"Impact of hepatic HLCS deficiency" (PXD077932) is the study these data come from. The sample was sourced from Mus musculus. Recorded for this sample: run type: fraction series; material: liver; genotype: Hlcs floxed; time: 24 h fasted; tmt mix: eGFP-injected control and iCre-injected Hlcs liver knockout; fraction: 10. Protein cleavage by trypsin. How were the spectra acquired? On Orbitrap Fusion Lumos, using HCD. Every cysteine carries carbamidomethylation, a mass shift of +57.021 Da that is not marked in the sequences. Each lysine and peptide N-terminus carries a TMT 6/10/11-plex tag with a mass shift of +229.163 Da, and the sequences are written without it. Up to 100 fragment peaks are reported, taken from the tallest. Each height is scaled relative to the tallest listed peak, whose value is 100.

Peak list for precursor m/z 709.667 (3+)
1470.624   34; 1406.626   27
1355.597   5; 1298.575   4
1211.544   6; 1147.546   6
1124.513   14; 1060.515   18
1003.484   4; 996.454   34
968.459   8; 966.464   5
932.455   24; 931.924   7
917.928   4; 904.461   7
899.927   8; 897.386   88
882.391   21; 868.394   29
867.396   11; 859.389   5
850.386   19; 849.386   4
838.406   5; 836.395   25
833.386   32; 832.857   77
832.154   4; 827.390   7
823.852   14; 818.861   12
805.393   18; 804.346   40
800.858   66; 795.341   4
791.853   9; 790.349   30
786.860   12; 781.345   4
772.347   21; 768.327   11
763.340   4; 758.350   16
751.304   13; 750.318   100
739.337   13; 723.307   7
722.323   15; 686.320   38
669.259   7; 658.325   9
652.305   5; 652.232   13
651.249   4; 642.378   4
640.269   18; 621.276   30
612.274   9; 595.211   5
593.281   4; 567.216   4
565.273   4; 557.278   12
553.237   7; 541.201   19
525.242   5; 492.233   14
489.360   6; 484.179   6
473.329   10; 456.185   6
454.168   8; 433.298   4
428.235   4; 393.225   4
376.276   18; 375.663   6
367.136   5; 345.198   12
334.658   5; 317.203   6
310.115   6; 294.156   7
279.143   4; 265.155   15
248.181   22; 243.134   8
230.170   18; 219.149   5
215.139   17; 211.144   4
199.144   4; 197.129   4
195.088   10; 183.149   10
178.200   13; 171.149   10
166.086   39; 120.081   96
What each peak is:
166.086  y(1)
265.155  y(2)
1003.484  y(10)
345.198  b(1)
492.233  b(2)
621.276  b(3)
750.318  b(4)
897.386  b(5)
996.454  b(6)
1124.513  b(7)
1211.544  b(8)
1298.575  b(9)
1355.597  b(10)
1470.624  b(11)
804.346  b(12)^2+
832.857  b(13)^2+
882.391  b(14)^2+
931.924  b(15)^2+
428.235  b(2)-64
557.278  b(3)-64
686.320  b(4)-64
833.386  b(5)-64
932.455  b(6)-64
1060.515  b(7)-64
1147.546  b(8)-64
1406.626  b(11)-64
795.341  b(12)-18^2+
823.852  b(13)-18^2+
317.203  a(1)
593.281  a(3)
722.323  a(4)
968.459  a(6)
171.149  internal VV-28
195.088  internal HG
199.144  internal VV
294.156  internal HGV
310.115  internal GDH
367.136  internal GDHG
393.225  internal HGVV
120.081  imm F
230.170  tag ion
Proposed sequence: DM[Oxidation]EEFVQSSGDHGVVVF (secure, 99%)
Modifications: oxidation on M2; Calculated monoisotopic mass: 2125.9829 Da; Share of listed intensity explained: 59%; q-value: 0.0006; Peptide ends: one end was not made by the enzyme; Residues whose order the peaks leave open: none